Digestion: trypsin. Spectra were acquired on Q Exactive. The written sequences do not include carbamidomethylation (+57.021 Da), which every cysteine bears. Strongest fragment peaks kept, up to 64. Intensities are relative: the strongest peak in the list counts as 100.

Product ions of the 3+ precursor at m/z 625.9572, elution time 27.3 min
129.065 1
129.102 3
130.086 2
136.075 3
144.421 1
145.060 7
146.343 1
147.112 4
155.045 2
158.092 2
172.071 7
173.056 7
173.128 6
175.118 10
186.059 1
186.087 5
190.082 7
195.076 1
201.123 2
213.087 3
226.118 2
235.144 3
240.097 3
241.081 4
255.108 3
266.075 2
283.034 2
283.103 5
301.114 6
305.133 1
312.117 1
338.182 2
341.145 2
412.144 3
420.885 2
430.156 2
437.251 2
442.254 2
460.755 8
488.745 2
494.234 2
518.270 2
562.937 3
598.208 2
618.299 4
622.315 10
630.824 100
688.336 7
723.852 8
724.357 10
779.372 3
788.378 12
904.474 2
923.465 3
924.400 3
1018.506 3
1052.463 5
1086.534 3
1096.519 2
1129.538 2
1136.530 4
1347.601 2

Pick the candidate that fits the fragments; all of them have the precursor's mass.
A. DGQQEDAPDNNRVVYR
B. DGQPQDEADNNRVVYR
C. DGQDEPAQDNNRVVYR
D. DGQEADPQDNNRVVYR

D. Match counts for b and y ions: 9 for A, 9 for B, 8 for C and 12 for D.

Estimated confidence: near certain, 99%
Marked peaks:
y1: 175.118
y2: 338.182
y3: 437.251
y7(2+): 460.755
y8(2+): 518.270
y10(2+): 630.824
y11(2+): 688.336
y12(2+): 723.852
y13(2+): 788.378
b2: 173.056
b3: 301.114
b4: 430.156
y1-NH3: 158.092
y8-NH3: 1018.506
y10-NH3(2+): 622.315
y13-H2O(2+): 779.372
b2-H2O: 155.045
b3-H2O: 283.103
b4-H2O: 412.144
b6-H2O: 598.208
a2: 145.060
internal-GQ: 186.087
internal-DP: 213.087
internal-PQ: 226.118
internal-DPQ: 341.145
immonium Y: 136.075
y12(2+) 13C: 724.357